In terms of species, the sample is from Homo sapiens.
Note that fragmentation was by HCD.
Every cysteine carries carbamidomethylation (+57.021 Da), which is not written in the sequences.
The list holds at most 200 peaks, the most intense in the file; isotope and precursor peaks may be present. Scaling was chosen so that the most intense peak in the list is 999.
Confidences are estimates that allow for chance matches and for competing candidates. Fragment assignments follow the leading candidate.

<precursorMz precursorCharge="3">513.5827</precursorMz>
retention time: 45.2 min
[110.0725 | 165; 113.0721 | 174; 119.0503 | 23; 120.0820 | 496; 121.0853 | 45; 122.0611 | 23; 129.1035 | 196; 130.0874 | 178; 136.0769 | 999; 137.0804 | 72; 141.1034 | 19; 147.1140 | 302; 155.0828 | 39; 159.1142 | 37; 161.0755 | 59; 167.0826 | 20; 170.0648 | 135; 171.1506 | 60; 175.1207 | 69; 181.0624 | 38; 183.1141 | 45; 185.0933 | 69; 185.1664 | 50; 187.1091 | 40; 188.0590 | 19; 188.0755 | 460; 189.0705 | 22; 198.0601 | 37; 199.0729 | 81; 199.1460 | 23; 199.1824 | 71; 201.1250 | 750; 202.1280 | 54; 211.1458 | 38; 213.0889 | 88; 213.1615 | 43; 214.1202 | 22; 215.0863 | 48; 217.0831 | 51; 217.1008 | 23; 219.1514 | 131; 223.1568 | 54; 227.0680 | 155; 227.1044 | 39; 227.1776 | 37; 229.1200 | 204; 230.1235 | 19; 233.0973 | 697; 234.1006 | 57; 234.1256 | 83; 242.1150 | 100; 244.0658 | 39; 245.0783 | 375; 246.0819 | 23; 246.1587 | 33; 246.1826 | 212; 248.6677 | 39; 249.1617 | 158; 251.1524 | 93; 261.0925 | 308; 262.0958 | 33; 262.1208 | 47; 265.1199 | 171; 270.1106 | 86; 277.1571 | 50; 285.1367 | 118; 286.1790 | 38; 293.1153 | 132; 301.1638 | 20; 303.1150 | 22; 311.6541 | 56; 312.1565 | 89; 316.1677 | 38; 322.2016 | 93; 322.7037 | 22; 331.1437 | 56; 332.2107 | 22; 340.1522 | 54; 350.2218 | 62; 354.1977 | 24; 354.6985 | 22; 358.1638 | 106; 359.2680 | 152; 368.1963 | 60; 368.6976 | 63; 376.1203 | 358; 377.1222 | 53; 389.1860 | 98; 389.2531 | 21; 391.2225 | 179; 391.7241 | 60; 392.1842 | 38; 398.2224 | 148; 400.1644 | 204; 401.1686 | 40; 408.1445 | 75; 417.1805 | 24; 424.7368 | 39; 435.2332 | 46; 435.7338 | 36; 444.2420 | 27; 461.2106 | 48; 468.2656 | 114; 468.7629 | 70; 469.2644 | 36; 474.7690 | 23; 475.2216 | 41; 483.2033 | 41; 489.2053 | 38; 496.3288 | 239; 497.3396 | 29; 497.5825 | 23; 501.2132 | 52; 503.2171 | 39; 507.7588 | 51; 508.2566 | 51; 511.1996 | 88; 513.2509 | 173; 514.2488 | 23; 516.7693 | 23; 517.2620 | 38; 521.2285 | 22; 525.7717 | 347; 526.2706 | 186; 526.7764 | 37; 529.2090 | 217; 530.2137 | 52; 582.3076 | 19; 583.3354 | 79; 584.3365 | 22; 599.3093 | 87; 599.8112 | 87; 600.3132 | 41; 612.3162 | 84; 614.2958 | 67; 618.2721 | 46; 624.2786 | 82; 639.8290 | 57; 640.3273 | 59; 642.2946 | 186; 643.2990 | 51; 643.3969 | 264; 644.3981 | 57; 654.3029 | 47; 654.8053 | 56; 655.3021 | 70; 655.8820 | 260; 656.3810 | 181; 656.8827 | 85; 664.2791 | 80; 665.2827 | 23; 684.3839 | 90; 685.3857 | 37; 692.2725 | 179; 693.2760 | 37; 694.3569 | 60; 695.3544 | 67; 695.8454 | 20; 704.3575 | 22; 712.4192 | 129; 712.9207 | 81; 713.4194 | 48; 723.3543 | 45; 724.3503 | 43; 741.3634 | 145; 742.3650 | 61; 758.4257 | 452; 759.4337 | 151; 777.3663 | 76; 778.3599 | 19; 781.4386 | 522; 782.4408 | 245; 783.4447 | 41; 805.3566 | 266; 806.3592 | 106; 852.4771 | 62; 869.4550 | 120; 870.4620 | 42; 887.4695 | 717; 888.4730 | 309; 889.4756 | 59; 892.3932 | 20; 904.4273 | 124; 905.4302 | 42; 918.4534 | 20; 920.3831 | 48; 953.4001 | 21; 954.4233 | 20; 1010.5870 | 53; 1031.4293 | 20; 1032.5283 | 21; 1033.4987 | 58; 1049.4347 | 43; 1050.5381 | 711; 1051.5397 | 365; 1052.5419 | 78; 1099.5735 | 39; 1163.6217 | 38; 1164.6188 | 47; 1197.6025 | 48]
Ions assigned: 147.1140 is y1 | 246.1826 is y2 | 359.2680 is y3 | 496.3288 is y4 | 248.6677 is y4++ | 643.3969 is y5 | 322.2016 is y5++ | 758.4257 is y6 | 887.4695 is y7 | 444.2420 is y7++ | 1050.5381 is y8 | 525.7717 is y8++ | 1163.6217 is y9 | 582.3076 is y9++ | 639.8290 is y10++ | 261.0925 is b2 | 376.1203 is b3 | 489.2053 is b4 | 129.1035 is y1-H2O | 130.0874 is y1-NH3 | 869.4550 is y7-H2O | 435.2332 is y7-H2O++ | 1032.5283 is y8-H2O | 1033.4987 is y8-NH3 | 516.7693 is y8-H2O++ | 517.2620 is y8-NH3++ | 233.0973 is a2 | 461.2106 is a4 | 185.1664 is internal-IV-CO | 201.1250 is internal-DL-CO | 213.1615 is internal-IV | 217.0831 is internal-ED-CO | 223.1568 is internal-HI-CO | 227.0680 is internal-ED-H2O | 229.1200 is internal-DL | 245.0783 is internal-ED | 249.1617 is internal-LY-CO | 251.1524 is internal-HI | 265.1199 is internal-YE-CO | 277.1571 is internal-LY | 285.1367 is internal-FH | 293.1153 is internal-YE | 340.1522 is internal-EDL-H2O | 350.2218 is internal-HIV | 358.1638 is internal-EDL | 392.1842 is internal-DLY | 398.2224 is internal-FHI | 400.1644 is internal-DFH | 408.1445 is internal-YED | 513.2509 is internal-DFHI | 521.2285 is internal-EDLY | 529.2090 is internal-EDFH | 110.0725 is imm H | 120.0820 is imm F | 136.0769 is imm Y | 121.0853 is imm F isotope | 137.0804 is imm Y isotope | 202.1280 is internal-DL-CO isotope | 230.1235 is internal-DL isotope | 234.1006 is a2 isotope | 246.0819 is internal-ED isotope | 262.0958 is b2 isotope | 322.7037 is y5++ isotope | 377.1222 is b3 isotope | 401.1686 is internal-DFH isotope | 435.7338 is y7-H2O++ isotope | 526.2706 is y8++ isotope | 526.7764 is y8++ 2nd isotope | 530.2137 is internal-EDFH isotope | 640.3273 is y10++ isotope | 644.3981 is y5 isotope | 759.4337 is y6 isotope | 870.4620 is y7-H2O isotope | 888.4730 is y7 isotope | 889.4756 is y7 2nd isotope | 1051.5397 is y8 isotope | 1052.5419 is y8 2nd isotope | 1164.6188 is y9 isotope
Sequences that fit:
1. MEDLYEDFHIVK (confidence 99%)
Chemical formula: C70H103N15O22S
Theoretical neutral mass: 1537.7123 Da
Precursor mass error: +9.1 ppm
Backbone bonds with an ion: 10 of 11
Source protein: ATPase GET3 (GET3, O43681)
Location: 306-317
Measured neutral mass: 1537.726 Da